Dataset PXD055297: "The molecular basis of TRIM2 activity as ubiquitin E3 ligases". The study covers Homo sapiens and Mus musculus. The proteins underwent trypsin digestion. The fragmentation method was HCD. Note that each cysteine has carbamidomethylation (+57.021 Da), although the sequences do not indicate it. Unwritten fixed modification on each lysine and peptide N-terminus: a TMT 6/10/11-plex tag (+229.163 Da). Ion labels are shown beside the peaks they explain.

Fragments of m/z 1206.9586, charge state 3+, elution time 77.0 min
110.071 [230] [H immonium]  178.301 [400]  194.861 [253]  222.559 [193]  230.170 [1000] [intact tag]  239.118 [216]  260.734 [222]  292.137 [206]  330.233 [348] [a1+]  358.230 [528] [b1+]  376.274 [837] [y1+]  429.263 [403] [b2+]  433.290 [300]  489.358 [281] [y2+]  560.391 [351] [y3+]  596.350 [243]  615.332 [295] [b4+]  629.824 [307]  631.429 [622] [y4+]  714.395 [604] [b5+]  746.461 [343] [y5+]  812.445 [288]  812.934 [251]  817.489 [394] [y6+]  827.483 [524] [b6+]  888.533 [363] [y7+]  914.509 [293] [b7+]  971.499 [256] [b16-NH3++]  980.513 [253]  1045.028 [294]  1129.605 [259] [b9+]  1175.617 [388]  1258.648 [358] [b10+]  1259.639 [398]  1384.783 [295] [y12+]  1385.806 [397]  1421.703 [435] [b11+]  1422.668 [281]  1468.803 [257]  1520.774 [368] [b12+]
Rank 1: QAEGVLSSQEYVLSHTEM[Oxidation]PGTLQAADAAIK
Match confidence: high, 99%
Mods: oxidation on M18; Formula: C151[13C]8H258N38[15N]2O53S; Calculated mass: 3617.8653 Da; Explained intensity: 65%; Bond coverage: 18 of 29; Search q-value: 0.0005; Stretches of unproven order: E3-G4, S8-Q9, L13-M18, P19-Q23